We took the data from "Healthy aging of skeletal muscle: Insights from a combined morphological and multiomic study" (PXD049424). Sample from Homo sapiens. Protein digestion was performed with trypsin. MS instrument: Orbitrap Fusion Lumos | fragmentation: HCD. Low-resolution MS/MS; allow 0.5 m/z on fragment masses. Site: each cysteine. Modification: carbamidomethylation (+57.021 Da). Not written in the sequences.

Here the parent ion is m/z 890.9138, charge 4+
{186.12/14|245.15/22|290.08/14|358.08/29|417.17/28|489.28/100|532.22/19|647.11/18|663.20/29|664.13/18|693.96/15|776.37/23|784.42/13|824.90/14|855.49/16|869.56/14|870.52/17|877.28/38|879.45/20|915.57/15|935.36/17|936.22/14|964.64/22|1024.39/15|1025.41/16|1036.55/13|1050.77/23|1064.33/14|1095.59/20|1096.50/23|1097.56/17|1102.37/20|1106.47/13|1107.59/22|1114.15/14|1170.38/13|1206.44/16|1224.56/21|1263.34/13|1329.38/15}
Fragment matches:
417.17  y3 +QNR
532.22  y4 +D
663.20  y5 +M
776.37  y6 +I
877.28  y7 +T
1024.39  y8 +F
1095.59  y9 +A
1224.56  y10 +E
935.36  y15++
1114.15  y18++ +QTQ
1263.34  y20++ +FE(na)
1064.33  y26+++
1102.37  y27+++ +N
186.12  b3 +AGG
1036.55  b11
1206.44  y10-H2O
Call: AGGANSNVFSMFEQTQIQEFKEAFTIMDQNR and a sodium ion in place of a proton (+21.982 Da), position not fixed by the fragments
Confidence in the match: strong, 90%
Source protein: Myosin regulatory light chain 2, ventricular/cardiac muscle isoform (MYL2, P10916) | Position in protein: 10-40 | Measured neutral mass: 3559.626 Da